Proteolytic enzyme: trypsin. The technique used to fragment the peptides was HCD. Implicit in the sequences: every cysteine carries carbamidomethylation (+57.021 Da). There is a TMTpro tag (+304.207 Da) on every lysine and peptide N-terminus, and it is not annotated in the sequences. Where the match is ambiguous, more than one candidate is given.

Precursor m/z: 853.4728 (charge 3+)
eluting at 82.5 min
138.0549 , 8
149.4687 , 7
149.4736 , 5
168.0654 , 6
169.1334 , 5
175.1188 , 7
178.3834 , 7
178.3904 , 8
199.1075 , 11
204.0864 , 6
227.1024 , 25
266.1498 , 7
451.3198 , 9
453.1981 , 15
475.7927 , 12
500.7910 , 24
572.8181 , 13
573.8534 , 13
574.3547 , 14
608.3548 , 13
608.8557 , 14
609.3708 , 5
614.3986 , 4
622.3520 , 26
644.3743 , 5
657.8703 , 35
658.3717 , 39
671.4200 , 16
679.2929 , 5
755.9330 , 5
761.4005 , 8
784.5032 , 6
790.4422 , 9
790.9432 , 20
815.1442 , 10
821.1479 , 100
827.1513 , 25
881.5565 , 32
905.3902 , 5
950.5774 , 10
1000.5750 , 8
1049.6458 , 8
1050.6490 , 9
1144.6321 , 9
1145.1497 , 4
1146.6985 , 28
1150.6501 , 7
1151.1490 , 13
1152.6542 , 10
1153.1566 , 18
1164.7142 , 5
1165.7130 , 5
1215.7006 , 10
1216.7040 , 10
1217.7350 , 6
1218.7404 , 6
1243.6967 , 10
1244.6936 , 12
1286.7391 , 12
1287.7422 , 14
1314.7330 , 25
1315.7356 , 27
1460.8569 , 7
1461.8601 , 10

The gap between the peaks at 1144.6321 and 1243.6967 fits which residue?
Observed difference: 99.0646. Matching residue: valine (V). Residue mass: 99.0684.

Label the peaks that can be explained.
  175.1188 y1
  614.3986 y6
  671.4200 y7
  784.5032 y8
  881.5565 y9
  1000.5750 b6
  500.7910 b6++
  1144.6321 b8
  572.8181 b8++
  1243.6967 b9
  622.3520 b9++
  1314.7330 b10
  657.8703 b10++
  755.9330 b12++
  950.5774 y10-H3PO4
  475.7927 y10-H3PO4++
  1049.6458 y11-H3PO4
  1146.6985 y12-H3PO4
  573.8534 y12-H3PO4++
  1217.7350 y13-H3PO4
  609.3708 y13-H3PO4++
  1460.8569 y16-H3PO4
  790.4422 b13-H3PO4++
  1215.7006 a9
  1286.7391 a10
  199.1075 int. EP-CO
  227.1024 int. EP
  574.3547 y12-H3PO4++ 13C
  658.3717 b10++ 13C
  1050.6490 y11-H3PO4 13C
  1216.7040 a9 13C
  1218.7404 y13-H3PO4 13C
  1244.6936 b9 13C
  1287.7422 a10 13C
  1315.7356 b10 13C
  1461.8601 y16-H3PO4 13C

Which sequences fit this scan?
VREPVDSGVAPVS[+79.9663]PLGGGVILR
Match confidence: 99%

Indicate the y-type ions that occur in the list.
y1, y6, y7, y8 and y9.

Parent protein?
3',5'-cyclic-AMP phosphodiesterase 4C (Pde4c, Q3UEI1), residues 16 to 37.